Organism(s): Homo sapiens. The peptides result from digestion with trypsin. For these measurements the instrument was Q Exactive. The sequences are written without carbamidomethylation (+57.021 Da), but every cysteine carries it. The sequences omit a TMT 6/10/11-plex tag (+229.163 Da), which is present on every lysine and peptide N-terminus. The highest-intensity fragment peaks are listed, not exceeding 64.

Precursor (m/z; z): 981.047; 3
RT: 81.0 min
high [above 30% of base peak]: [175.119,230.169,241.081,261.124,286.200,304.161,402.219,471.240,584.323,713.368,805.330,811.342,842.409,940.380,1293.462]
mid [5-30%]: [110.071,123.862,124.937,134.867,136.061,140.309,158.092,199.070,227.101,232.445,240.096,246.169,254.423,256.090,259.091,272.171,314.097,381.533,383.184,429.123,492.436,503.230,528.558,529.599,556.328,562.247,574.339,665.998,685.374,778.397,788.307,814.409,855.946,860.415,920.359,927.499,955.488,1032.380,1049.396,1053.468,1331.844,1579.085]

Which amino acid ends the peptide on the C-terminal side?
That is arginine (R).

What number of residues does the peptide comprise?
The peptide is 22 residues long.

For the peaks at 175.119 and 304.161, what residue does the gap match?
The spacing of 129.042 matches glutamate (E), whose residue mass is 129.043.

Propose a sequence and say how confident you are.
GDS[Phospho]IEEILADS[Phospho]EDEEDNEEEER
Match confidence: 99%

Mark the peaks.
158.09 -> y1-NH3, 175.12 -> y1, 230.17 -> intact tag, 241.08 -> int EE-H2O, 259.09 -> int EE, 304.16 -> y2, 402.22 -> b2, 471.24 -> b3-H3PO4, 562.25 -> y4, 584.32 -> b4-H3PO4, 713.37 -> b5-H3PO4, 788.31 -> y6-NH3, 805.33 -> y6, 811.34 -> b5, 842.41 -> b6-H3PO4, 920.36 -> y7, 940.38 -> b6, 955.49 -> b7-H3PO4, 1032.38 -> y8-NH3, 1049.40 -> y8, 1053.47 -> b7, 1293.46 -> y10